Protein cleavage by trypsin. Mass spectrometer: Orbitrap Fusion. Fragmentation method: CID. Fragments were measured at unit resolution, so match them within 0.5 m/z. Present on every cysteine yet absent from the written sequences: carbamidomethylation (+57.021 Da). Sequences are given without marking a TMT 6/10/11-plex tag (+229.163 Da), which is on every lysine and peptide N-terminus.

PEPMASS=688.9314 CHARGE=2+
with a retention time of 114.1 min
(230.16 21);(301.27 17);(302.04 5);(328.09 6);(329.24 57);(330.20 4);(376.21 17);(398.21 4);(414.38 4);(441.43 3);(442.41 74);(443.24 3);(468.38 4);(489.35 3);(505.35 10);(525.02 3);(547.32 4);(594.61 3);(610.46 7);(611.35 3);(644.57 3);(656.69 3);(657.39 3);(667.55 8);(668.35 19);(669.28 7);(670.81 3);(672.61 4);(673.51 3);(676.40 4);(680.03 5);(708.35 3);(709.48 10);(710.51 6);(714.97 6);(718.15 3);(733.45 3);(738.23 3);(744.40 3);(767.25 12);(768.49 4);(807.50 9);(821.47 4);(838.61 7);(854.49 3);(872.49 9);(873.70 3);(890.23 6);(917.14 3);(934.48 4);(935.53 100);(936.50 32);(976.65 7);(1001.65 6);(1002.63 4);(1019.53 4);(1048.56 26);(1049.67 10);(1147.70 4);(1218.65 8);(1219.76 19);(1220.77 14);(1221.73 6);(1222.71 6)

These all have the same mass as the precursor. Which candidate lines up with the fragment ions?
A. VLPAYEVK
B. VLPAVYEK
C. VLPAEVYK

Choice B (VLPAVYEK). Match counts for b and y ions: 11 for A, 15 for B and 11 for C.

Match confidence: confident
Interpreted peaks: 935.53 [y6] | 442.41 [b2] | 329.24 [b1] | 936.50 [y6 isotope] | 1048.56 [y7] | 668.35 [y3] | 376.21 [y1] | 301.27 [a1] | 767.25 [y4] | 505.35 [y2] | 709.48 [b5] | 1049.67 [y7 isotope] | 872.49 [b6] | 669.28 [y3 isotope] | 610.46 [b4] | 838.61 [y5] | 1001.65 [b7] | 710.51 [b5 isotope] | 680.03 [parent-18(2+)] | 1002.63 [b7 isotope] | 468.38 [y6(2+)] | 414.38 [a2] | 821.47 [y5-17] | 854.49 [b6-18] | 611.35 [b4 isotope] | 443.24 [b2 isotope]